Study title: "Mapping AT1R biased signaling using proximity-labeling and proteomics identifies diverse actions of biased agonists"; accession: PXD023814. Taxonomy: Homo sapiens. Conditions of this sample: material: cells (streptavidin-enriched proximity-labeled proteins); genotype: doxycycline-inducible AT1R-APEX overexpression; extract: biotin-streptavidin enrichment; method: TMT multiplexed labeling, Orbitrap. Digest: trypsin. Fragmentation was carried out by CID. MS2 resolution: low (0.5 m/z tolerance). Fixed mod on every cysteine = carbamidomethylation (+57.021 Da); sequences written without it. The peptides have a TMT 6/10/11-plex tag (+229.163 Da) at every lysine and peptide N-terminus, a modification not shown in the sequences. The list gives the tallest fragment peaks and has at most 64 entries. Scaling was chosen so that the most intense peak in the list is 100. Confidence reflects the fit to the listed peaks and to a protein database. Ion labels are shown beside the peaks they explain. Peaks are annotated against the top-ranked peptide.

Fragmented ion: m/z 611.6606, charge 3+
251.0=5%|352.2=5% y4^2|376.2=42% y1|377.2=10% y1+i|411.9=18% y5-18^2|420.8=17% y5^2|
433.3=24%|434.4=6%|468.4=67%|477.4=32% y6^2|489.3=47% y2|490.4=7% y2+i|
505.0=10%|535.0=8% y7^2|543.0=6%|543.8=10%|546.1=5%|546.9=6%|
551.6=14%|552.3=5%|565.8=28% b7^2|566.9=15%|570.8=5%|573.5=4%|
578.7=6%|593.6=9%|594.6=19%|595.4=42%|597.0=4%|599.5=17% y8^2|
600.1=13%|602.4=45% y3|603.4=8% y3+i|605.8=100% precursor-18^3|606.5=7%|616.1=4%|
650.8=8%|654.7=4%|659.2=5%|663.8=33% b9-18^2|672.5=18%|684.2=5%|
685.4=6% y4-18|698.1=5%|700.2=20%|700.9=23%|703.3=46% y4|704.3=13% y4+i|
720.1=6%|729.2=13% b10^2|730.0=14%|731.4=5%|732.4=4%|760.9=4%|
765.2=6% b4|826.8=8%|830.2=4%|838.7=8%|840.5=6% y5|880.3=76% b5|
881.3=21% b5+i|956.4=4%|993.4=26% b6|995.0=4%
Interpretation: CDMEDIHTLLK
Match confidence: near certain
Modified residues: only the fixed ones; Chemical formula: C73[13C]8H135N17[15N]2O24S2; Error: +1.2 ppm; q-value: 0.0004; Stretches of unproven order: C1-M3